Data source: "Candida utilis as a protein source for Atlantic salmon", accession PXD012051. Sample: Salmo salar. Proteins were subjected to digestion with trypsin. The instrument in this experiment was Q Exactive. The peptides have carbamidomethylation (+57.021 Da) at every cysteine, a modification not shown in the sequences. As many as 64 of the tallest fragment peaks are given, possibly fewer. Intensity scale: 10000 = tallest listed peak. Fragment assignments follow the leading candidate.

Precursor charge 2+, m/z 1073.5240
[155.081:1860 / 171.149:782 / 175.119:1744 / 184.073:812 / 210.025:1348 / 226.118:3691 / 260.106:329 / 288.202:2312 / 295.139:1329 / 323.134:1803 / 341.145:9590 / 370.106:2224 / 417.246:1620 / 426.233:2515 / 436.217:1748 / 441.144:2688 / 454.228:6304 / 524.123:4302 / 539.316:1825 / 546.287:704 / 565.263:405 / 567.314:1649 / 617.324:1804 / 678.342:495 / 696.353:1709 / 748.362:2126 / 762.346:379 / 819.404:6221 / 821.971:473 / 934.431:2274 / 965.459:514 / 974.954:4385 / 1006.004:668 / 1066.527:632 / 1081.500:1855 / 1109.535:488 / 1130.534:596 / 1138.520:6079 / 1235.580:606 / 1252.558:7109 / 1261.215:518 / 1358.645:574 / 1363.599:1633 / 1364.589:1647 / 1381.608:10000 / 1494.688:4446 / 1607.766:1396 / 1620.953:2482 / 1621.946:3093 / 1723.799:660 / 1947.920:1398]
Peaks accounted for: 175.119: y1; 288.202: y2; 417.246: y3; 546.287: y4; 617.324: y5; 748.362: y6; 819.404: y7; 934.431: y8; 1081.500: y9; 1138.520: y10; 1252.558: y11; 1381.608: y12; 1494.688: y13; 1607.766: y14; 1947.920: y18; 1363.599: y12-H2O; 1364.589: y12-NH3; 965.459: y18-H2O++; 171.149: a2; 155.081: int PG; 226.118: int PGA; 341.145: int PGAD; 454.228: int PGADL; 567.314: int PGADLI
Peptide candidates:
* VVPGADLIENGFDAMAEELR (prob. 0.99)
Modifications: none; Precursor mass error: -3.6 ppm; Share of listed intensity explained: 67%; Cleavages seen: 15 of 19; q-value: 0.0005; Species: Salmo salar; Observed mass: 2145.033 Da; Residues whose order the peaks leave open: P3-D6